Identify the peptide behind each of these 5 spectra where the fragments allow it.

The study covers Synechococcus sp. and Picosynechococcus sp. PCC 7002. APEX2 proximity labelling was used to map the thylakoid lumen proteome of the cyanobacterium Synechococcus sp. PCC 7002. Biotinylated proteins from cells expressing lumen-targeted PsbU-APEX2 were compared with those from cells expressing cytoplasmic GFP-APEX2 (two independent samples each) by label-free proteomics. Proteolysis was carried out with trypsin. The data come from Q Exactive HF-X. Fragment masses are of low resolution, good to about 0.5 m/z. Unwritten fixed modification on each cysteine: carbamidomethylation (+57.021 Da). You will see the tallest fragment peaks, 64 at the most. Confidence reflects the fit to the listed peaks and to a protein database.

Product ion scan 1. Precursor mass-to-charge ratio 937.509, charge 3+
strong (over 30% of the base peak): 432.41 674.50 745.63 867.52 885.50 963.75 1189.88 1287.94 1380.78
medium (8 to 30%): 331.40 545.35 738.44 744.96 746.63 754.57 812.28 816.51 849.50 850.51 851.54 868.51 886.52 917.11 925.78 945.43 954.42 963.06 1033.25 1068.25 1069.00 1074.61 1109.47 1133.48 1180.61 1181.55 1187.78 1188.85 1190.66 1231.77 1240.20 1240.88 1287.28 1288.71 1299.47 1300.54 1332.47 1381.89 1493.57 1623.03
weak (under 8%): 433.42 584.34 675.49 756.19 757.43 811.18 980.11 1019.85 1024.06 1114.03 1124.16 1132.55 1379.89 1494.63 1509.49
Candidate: QGGIDLSTLPTDTPIILEEAAELTLAK picked at isotope +1
Probability: 99%
Annotation: 331.40 is y3 | 432.41 is y4 | 433.42 is y4 M+1 | 545.35 is y5 | 584.34 is b6 | 674.50 is y6 | 675.49 is y6 M+1 | 745.63 is y7 | 746.63 is y7 M+1 | 756.19 is y14²⁺ | 812.28 is b16²⁺ | 816.51 is y8 | 867.52 is b9-H2O | 885.50 is b9 | 886.52 is b9 M+1 | 945.43 is y9 | 963.06 is y18²⁺ | 1019.85 is y19²⁺ | 1024.06 is b20-H2O²⁺ | 1033.25 is b20²⁺ | 1069.00 is b21²⁺ | 1074.61 is y10 | 1114.03 is y21²⁺ | 1124.16 is b22-H2O²⁺ | 1133.48 is b22²⁺ | 1180.61 is b12-H2O or b23-H2O²⁺ | 1187.78 is y11 | 1189.88 is b23²⁺ | 1240.20 is b24²⁺ | 1287.94 is b25-H2O²⁺ | 1332.47 is b26²⁺ or y26-H2O²⁺ | 1623.03 is b16

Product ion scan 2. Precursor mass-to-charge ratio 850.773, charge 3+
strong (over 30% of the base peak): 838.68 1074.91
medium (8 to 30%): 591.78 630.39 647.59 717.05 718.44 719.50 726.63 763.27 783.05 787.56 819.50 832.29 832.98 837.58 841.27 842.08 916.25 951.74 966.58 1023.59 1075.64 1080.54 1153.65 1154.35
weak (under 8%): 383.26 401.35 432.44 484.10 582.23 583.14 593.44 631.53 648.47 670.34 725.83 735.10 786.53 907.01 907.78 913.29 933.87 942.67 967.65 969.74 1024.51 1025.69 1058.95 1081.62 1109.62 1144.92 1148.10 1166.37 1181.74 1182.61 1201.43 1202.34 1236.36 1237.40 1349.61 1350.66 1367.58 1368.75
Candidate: EIGTPIIMHDFLTGGFTANTTLAK picked at isotope +2
Probability: 80%
Competing matches: EIGTPIIMHDFLTGGFTAN[+0.9840]TTLAK picked at isotope +1 - 10%
Deamidation and a 13C precursor both add about 1 Da.
Annotation, assuming the first: 383.26 is b4-H2O | 432.44 is y4 | 591.78 is y12²⁺ | 593.44 is b6-H2O | 630.39 is y6-NH3 | 631.53 is y6-NH3 M+1 | 647.59 is y6 or y13²⁺ | 717.05 is y20³⁺ | 718.44 is y7 | 735.10 is b13²⁺ | 763.27 is b14²⁺ | 783.05 is b15-H2O²⁺ | 819.50 is y8 | 837.58 is b8-H2O | 838.68 is y16-H2O²⁺ | 907.01 is b17-H2O²⁺ | 916.25 is b17²⁺ | 951.74 is b18²⁺ | 966.58 is y9 | 967.65 is y9 M+1 | 969.74 is y18²⁺ | 1023.59 is y10 | 1024.51 is y10 M+1 | 1074.91 is y20²⁺ | 1080.54 is y11 | 1081.62 is y11 M+1 | 1109.62 is b21²⁺ | 1153.65 is y22²⁺ | 1166.37 is b22²⁺ | 1181.74 is y12 | 1182.61 is y12 M+1

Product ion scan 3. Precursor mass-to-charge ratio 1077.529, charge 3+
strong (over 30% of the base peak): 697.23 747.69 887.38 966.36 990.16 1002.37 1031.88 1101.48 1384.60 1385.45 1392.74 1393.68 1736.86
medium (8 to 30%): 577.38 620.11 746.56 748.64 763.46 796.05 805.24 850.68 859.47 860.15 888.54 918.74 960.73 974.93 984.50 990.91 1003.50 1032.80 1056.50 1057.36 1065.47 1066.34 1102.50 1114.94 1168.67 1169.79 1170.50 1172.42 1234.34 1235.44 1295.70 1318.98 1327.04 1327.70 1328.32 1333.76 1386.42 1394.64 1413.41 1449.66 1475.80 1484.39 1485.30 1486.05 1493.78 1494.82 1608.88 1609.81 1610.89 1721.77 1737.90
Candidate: YVAKDGEEYILNLIDTPGHVDFSYEVSR picked at isotope +1
Probability: 99%
Annotation: 577.38 is b5 | 763.46 is b7 | 887.38 is y7 | 888.54 is y7 M+1 | 966.36 is y25³⁺ | 974.93 is y17²⁺ | 990.16 is b26³⁺ or y26³⁺ | 1002.37 is y8 | 1003.50 is y8 M+1 | 1031.88 is y18²⁺ | 1065.47 is b19²⁺ | 1101.48 is y9 | 1102.50 is y9 M+1 | 1168.67 is b10 | 1169.79 is y20²⁺ | 1234.34 is y21²⁺ | 1295.70 is y11 | 1327.04 is y23²⁺ | 1384.60 is y24²⁺ | 1392.74 is y12 | 1393.68 is y12 M+1 | 1484.39 is y26²⁺ | 1493.78 is y13 | 1721.77 is y15 | 1736.86 is b15 | 1737.90 is b15 M+1

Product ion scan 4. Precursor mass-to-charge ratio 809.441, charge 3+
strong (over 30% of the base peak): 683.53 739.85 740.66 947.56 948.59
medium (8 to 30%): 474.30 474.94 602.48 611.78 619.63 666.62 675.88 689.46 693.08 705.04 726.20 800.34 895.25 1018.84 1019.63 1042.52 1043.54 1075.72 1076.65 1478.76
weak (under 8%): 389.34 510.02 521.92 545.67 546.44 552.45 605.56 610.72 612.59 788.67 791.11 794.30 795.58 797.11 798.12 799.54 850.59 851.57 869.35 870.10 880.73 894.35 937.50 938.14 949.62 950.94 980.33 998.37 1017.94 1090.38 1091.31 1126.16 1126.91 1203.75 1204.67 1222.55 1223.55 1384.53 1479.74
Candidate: LPGLIAHQEMIFGAPGQIYTLR picked at isotope +1
Probability: 99%
Annotation: 389.34 is y3 | 474.30 is y8²⁺ | 510.02 is y9²⁺ | 552.45 is y4 | 602.48 is b11²⁺ | 611.78 is y11²⁺ | 675.88 is b12²⁺ | 739.85 is b14²⁺ | 788.67 is b15²⁺ | 850.59 is y7 | 937.50 is b18²⁺ | 947.56 is y8 | 948.59 is y8 M+1 | 1018.84 is y9 or b19²⁺ | 1075.72 is y10 | 1076.65 is y10 M+1 | 1126.16 is b21²⁺ | 1203.75 is b11 | 1478.76 is b14 | 1479.74 is b14 M+1

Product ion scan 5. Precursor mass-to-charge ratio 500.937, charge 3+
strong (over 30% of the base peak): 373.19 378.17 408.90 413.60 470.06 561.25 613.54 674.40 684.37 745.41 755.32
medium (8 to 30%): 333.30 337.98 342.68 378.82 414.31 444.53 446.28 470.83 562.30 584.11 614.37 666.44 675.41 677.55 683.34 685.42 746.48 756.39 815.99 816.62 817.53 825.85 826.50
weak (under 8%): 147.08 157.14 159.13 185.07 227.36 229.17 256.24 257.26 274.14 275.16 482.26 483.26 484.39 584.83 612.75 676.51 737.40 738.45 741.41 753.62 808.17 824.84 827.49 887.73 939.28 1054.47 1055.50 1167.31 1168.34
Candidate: WSPELAAALDLWK picked at isotope +1
Probability: 99%
Annotation: 147.08 is y1 | 274.14 is b2 | 333.30 is y2 | 337.98 is y5²⁺ | 342.68 is b6²⁺ | 373.19 is y6²⁺ | 378.17 is b7²⁺ | 408.90 is y7²⁺ | 413.60 is b8²⁺ | 444.53 is y8²⁺ | 446.28 is y3 | 470.06 is b9²⁺ | 482.26 is b4-H2O | 561.25 is y4 | 562.30 is y4 M+1 | 584.11 is b11²⁺ | 613.54 is b5 or y11²⁺ | 666.44 is b6-H2O | 674.40 is y5 | 675.41 is y5 M+1 | 677.55 is b12²⁺ | 684.37 is b6 | 685.42 is b6 M+1 | 737.40 is b7-H2O | 738.45 is b7-H2O M+1 | 745.41 is y6 | 746.48 is y6 M+1 | 755.32 is b7 | 756.39 is b7 M+1 | 816.62 is y7 | 817.53 is y7 M+1 | 826.50 is b8 | 827.49 is b8 M+1 | 1054.47 is b10 | 1055.50 is b10 M+1